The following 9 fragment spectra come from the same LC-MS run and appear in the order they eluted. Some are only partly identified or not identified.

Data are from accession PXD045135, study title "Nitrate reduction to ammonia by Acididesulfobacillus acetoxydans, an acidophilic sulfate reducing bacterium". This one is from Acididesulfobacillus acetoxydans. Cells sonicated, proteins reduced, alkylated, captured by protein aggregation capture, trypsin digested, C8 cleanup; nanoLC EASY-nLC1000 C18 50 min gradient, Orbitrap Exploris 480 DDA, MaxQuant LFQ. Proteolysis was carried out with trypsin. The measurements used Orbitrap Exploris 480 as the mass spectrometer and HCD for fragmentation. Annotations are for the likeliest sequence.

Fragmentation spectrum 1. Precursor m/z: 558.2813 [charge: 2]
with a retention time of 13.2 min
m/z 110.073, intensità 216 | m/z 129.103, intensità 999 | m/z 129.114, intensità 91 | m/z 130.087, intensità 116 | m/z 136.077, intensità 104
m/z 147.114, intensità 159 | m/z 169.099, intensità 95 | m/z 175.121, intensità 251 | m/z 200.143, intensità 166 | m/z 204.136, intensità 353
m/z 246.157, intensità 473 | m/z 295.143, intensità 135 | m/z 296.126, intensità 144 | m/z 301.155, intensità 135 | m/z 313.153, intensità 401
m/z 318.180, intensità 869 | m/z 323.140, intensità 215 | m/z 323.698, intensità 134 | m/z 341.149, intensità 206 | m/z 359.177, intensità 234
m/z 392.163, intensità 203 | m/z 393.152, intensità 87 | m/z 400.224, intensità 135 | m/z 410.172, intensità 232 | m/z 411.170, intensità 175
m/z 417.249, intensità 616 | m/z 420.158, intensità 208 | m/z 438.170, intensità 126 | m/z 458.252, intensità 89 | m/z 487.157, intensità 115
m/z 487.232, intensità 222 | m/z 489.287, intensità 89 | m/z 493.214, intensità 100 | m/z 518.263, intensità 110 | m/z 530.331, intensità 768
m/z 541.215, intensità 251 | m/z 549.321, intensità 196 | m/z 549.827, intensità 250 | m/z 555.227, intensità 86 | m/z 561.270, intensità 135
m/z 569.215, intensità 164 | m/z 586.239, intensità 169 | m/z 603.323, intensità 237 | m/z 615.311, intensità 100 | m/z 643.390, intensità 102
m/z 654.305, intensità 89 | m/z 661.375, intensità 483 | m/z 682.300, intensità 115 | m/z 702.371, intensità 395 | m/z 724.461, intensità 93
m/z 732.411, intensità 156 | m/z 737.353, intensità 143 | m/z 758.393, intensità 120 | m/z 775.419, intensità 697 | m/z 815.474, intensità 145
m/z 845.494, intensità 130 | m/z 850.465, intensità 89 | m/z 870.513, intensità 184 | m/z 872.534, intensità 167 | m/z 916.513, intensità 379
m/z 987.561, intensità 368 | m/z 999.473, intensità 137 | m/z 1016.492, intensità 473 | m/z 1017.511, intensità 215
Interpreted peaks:
mz,ion
129.103,y1-H2O
130.087,y1-NH3
147.114,y1
169.099,a2
204.136,y2
301.155,y3-NH3
313.153,a4
318.180,y3
323.140,b4-H2O
341.149,b4
359.177,int(NMI)
400.224,y4-NH3
417.249,y4
438.170,b5-NH3
530.331,y5
586.239,b6
661.375,y6
758.393,y7-NH3
775.419,y7
999.473,y10-NH3
1016.492,y10
Interpretation: VD(-18.01)GSNMIVNGK
P(correct): 55%
Next best: VDGS(-18.01)NMIVNGK, probability 35%
The site of the modification is ambiguous.
Species: Acididesulfobacillus acetoxydans

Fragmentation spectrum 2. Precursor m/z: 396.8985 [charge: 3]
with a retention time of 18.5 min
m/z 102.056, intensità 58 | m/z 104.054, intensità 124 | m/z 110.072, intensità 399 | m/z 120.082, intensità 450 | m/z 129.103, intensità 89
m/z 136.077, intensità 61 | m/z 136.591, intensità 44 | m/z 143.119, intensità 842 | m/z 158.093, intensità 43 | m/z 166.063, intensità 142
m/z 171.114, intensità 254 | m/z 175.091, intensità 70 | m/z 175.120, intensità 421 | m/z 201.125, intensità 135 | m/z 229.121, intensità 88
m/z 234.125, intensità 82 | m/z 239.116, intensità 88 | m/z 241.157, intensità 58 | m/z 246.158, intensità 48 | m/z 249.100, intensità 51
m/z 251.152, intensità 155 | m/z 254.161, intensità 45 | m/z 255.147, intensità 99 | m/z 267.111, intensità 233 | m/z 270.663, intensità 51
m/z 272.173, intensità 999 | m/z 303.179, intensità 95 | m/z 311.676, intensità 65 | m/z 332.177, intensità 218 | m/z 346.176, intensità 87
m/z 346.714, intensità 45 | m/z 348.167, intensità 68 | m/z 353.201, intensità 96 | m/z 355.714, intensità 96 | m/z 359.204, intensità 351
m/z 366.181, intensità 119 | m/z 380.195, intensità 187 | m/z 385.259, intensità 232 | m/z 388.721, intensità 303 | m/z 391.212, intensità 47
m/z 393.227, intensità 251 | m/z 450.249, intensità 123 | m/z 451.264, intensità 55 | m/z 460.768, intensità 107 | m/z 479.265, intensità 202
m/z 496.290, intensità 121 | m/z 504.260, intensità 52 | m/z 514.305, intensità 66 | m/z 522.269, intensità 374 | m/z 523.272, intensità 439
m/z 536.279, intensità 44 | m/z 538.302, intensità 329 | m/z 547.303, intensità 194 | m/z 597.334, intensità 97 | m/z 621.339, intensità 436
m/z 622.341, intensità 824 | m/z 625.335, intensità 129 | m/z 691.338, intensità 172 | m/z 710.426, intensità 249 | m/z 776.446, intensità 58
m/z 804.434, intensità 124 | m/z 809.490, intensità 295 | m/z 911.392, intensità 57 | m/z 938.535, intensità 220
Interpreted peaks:
mz,ion
102.056,Imm-E
110.072,Imm-H
136.591,y2++
158.093,y1-NH3
175.120,y1
251.152,b2
254.161,y2-H2O
255.147,y2-NH3
272.173,y2
346.714,y6-H2O++
348.167,int(HEV-H2O)
355.714,y6++
359.204,y9+++
366.181,int(HEV)
380.195,b3
385.259,y3
450.249,b8-H2O++
460.768,y8-H2O++
479.265,b4
496.290,y4-H2O
514.305,y4
538.302,y9++
597.334,y5
710.426,y6
804.434,b7
809.490,y7
938.535,y8
Interpretation: IHEVLT(-18.01)EIPR
P(correct): 75%
Next best: IHEVLTE(-18.01)IPR, probability 15%
The site of the modification is ambiguous.
Species: Acididesulfobacillus acetoxydans

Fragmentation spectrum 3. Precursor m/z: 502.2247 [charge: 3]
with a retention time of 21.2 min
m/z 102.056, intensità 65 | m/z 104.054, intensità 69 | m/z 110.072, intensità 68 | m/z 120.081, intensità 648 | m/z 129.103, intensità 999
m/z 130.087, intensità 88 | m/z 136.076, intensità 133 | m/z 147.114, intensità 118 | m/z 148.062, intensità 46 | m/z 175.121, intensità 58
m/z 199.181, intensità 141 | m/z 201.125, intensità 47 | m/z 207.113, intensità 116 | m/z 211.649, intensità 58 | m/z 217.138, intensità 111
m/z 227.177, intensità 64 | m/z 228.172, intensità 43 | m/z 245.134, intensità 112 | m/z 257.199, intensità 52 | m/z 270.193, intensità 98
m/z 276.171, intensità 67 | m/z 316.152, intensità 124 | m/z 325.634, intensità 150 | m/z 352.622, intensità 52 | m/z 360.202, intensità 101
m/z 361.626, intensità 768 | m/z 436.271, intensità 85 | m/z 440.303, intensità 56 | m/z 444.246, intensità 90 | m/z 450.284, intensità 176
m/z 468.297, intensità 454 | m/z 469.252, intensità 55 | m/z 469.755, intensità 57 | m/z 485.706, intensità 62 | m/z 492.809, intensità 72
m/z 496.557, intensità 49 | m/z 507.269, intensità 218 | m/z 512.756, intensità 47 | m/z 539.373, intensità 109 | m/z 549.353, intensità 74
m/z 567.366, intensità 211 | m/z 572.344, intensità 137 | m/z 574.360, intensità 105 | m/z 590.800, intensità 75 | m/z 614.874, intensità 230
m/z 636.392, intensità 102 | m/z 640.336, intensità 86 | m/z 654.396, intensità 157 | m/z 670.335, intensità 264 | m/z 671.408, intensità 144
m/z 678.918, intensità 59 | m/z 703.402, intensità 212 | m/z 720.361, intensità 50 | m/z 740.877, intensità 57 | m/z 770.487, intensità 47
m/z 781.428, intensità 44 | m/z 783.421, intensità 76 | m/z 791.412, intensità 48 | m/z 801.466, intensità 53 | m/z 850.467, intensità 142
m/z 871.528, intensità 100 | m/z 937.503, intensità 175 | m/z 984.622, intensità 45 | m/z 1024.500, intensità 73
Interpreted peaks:
mz,ion
120.081,Imm-F
136.076,Imm-Y
175.121,y1
360.202,y3
496.557,parent-NH3+++
507.269,y4
670.335,y5
783.421,y6
Interpretation: GTAQNPDIYFQGR with a potassium ion in place of a proton (+37.956 Da); the site is not settled
P(correct): 40%

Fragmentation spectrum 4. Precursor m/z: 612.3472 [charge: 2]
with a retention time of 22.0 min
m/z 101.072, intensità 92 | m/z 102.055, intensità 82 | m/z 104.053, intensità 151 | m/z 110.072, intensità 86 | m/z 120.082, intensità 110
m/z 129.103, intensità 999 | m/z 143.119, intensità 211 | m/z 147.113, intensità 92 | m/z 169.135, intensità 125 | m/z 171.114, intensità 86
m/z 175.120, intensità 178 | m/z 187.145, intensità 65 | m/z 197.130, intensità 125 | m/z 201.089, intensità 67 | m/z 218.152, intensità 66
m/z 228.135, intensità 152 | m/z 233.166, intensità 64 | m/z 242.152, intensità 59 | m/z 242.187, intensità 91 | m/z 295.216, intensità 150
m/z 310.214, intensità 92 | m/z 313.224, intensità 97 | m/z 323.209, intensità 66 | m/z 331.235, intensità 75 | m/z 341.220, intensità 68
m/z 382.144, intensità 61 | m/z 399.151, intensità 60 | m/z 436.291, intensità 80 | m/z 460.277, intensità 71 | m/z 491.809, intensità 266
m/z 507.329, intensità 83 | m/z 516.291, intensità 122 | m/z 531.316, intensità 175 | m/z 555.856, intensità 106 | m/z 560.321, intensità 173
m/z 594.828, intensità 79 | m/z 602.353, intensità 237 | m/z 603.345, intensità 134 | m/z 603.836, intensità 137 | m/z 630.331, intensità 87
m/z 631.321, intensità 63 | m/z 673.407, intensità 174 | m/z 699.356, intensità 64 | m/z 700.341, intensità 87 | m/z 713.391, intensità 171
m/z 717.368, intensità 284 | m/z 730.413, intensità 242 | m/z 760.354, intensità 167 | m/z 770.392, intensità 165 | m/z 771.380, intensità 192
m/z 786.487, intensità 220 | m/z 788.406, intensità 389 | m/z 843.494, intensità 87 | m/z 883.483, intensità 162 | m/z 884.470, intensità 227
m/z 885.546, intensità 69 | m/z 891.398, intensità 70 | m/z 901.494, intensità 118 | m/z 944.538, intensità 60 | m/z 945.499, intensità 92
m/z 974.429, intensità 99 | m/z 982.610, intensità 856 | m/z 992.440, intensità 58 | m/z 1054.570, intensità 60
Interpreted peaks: no ion series assigned
Interpretation: no reliable match

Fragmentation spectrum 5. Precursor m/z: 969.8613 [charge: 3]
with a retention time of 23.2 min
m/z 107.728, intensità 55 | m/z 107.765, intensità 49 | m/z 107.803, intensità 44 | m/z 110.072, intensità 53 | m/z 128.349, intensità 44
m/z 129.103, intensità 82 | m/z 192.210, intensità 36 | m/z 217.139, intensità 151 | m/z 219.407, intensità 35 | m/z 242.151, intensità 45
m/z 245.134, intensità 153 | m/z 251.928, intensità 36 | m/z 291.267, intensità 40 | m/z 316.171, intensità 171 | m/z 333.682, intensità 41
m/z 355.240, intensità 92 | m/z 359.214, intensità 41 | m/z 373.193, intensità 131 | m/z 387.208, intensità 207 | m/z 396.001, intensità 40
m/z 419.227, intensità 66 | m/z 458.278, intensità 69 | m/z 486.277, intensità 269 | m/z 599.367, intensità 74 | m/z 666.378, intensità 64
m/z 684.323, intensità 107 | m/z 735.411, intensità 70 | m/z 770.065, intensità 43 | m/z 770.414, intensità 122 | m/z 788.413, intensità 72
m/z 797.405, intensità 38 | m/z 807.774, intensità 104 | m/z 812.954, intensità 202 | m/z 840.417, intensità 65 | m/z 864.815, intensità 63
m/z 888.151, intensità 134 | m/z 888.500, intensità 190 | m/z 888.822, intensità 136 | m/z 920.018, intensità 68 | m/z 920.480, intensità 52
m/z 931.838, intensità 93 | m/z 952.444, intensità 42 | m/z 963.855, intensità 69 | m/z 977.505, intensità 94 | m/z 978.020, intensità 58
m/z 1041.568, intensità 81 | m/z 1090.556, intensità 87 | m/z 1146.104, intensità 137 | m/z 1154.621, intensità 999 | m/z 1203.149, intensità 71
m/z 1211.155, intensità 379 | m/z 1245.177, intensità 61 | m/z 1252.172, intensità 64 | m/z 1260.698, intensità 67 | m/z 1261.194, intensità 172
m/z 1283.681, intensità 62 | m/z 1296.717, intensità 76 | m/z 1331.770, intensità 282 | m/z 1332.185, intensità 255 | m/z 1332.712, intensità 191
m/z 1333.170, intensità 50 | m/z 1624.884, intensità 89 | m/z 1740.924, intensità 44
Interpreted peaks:
mz,ion
110.072,Imm-H
129.103,y1-H2O
217.139,a2
242.151,int(AAV)
245.134,b2
316.171,b3
359.214,a4
373.193,int(MAAV)
387.208,b4
419.227,y4
486.277,b5
599.367,b6
666.378,y12++
684.323,int(PEKDVD)
788.413,b15++
812.954,y15++
888.151,y25+++
920.018,y17++
931.838,y26+++
963.855,parent-NH3+++
977.505,y18++
1041.568,y19++
1146.104,y21-NH3++
1154.621,y21++
1211.155,y22++
1252.172,y23-NH3++
1260.698,y23++
1261.194,y23++ isotope
1331.770,y12
1624.884,y15
Interpretation: IMAAVLPEKDVDGVHPVNRGYILSGQK isolated at M+1
P(correct): 90%
Monoisotopic mass: 2905.5484 Da
Species: Acididesulfobacillus acetoxydans

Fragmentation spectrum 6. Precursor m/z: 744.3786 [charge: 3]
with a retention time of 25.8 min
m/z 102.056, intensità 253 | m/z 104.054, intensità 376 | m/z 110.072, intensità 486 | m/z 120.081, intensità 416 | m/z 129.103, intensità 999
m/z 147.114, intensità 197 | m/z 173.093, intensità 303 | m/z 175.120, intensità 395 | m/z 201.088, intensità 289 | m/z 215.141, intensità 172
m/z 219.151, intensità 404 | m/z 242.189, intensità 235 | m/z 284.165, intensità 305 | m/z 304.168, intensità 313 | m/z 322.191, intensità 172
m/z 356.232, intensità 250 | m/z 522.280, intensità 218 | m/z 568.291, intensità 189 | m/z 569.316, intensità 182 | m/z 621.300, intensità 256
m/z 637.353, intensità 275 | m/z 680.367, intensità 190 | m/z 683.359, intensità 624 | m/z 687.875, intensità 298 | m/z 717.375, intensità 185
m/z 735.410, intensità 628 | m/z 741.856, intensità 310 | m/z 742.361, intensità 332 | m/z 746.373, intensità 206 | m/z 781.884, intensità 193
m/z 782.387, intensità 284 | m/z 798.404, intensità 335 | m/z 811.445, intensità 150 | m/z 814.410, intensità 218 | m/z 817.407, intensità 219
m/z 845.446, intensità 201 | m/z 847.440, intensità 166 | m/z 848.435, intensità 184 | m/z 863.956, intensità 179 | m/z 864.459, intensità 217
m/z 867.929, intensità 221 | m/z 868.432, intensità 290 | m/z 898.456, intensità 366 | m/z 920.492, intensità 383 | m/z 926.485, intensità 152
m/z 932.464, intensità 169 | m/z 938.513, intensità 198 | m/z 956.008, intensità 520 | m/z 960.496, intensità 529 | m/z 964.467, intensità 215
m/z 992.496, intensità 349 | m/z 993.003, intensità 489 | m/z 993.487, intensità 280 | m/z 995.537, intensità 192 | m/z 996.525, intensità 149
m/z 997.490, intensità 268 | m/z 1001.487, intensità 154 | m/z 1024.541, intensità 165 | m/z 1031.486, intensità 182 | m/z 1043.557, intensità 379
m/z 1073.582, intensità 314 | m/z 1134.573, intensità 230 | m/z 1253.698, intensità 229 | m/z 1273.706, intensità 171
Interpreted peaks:
mz,ion
104.054,Imm-M
110.072,Imm-H
120.081,Imm-F
175.120,y1
219.151,a2
304.168,b3
621.300,y5
741.856,y14++
742.361,y14++ isotope
798.404,y15++
898.456,y17++
992.496,y19++
993.003,y19++ isotope
1001.487,y9
Interpretation: VFGMTVLGISHSGVSHPAYDR isolated at M+1
P(correct): 90%
Monoisotopic mass: 2229.1001 Da
Species: Acididesulfobacillus acetoxydans

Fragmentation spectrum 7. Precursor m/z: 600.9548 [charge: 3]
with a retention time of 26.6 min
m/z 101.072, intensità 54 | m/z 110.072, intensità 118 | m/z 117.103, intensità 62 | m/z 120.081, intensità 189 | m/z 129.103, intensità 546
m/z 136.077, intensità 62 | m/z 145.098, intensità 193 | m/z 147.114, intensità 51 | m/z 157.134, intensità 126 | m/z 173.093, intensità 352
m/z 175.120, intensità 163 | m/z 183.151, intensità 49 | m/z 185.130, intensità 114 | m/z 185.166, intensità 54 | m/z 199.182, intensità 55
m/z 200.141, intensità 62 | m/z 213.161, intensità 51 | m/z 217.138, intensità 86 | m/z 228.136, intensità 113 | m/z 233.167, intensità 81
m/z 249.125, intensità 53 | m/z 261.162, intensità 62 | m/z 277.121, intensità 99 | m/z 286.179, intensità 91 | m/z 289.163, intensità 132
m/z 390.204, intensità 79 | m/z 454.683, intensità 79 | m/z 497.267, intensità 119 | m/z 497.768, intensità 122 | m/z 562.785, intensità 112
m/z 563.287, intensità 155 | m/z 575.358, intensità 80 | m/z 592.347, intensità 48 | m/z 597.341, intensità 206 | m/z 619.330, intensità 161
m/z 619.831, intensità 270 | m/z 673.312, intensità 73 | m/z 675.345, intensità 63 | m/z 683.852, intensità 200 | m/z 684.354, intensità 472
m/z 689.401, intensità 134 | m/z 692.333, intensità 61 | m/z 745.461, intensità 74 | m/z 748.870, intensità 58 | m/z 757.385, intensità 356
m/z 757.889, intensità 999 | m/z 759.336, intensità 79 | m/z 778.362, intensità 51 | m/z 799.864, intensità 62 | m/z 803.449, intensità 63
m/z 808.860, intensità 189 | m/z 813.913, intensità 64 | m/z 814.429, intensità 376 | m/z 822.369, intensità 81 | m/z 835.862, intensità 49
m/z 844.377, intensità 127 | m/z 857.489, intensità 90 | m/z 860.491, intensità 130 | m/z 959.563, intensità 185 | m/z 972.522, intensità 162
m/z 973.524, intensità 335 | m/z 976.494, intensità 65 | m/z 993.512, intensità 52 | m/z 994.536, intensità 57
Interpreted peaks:
mz,ion
120.081,Imm-F
157.134,a2
175.120,y1
185.130,b2
289.163,y2
673.312,y11++
759.336,y13++
799.864,y14-H2O++
808.860,y14++
835.862,y15-NH3++
844.377,y15++
Interpretation: IAVGDMAPDFTLKDNR plus a potassium ion in place of a proton (+37.956 Da), site not determined
P(correct): 40%

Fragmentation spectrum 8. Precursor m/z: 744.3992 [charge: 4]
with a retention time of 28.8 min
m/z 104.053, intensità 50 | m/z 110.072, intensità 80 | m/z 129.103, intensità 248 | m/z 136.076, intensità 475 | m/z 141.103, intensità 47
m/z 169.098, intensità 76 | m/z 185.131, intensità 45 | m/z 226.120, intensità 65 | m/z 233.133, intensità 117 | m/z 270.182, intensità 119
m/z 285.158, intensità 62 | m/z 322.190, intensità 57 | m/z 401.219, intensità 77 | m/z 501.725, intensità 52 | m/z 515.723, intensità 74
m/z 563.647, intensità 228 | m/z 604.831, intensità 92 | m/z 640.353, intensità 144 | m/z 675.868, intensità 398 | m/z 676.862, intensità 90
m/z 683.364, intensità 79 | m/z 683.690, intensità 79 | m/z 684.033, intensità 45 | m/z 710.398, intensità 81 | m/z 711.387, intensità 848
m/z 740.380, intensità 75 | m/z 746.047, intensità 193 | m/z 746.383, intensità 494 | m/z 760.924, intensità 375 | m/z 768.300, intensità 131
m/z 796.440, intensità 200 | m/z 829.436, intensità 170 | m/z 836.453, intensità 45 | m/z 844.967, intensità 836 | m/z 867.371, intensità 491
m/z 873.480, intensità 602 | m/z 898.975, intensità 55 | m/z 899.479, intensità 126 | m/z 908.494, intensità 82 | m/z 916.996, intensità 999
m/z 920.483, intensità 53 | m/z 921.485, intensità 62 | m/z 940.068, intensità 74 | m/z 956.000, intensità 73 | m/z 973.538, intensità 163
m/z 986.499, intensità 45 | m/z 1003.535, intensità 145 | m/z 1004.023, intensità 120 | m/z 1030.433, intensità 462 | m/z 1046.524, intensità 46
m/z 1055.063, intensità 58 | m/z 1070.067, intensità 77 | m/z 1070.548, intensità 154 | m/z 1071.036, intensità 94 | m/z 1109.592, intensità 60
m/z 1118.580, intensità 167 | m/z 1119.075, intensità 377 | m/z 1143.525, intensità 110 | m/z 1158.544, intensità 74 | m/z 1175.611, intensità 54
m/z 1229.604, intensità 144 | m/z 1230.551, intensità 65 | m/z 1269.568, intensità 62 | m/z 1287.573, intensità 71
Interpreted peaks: no ion series assigned
Interpretation: no reliable match

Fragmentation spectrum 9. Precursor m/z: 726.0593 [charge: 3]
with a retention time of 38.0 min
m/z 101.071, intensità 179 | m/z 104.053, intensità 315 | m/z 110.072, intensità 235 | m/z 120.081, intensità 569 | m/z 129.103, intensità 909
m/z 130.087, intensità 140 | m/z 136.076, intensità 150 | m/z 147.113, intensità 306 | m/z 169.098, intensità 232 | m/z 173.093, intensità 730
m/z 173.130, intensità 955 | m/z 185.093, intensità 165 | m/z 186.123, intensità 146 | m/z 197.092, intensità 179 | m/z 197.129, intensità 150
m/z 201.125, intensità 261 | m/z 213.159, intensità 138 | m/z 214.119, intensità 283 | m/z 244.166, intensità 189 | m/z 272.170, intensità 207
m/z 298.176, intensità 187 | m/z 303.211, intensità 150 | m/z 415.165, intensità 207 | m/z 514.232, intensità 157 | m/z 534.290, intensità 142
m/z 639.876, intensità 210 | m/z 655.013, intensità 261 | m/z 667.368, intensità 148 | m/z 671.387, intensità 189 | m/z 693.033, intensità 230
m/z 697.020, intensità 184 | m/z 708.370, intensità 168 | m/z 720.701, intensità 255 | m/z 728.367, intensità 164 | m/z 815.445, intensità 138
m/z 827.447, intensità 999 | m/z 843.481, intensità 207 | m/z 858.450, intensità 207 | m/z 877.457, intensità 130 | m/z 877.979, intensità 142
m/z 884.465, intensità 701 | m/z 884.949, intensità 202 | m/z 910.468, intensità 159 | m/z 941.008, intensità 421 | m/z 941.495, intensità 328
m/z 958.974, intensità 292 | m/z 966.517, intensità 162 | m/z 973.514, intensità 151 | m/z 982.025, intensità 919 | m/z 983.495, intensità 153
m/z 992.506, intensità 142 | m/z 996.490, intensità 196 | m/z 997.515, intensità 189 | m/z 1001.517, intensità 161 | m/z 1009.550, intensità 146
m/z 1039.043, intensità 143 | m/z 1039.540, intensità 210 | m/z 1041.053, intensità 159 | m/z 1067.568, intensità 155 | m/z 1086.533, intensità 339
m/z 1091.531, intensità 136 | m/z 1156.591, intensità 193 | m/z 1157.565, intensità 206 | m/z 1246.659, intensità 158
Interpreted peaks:
mz,ion
101.071,Imm-Q
104.053,Imm-M
129.103,y1-H2O
130.087,y1-NH3
147.113,y1
186.123,a2
197.092,b2-NH3
214.119,b2
534.290,y10++
655.013,y18+++
693.033,y19+++
958.974,b18++
966.517,y9
973.514,y18-NH3++
982.025,y18++
996.490,b9
1039.043,y19++
1039.540,y19++ isotope
1067.568,y10
Interpretation: VNPDRPMSVLTDAILSGQLK and a sodium ion in place of a proton (+21.982 Da), position not fixed by the fragments
P(correct): 40%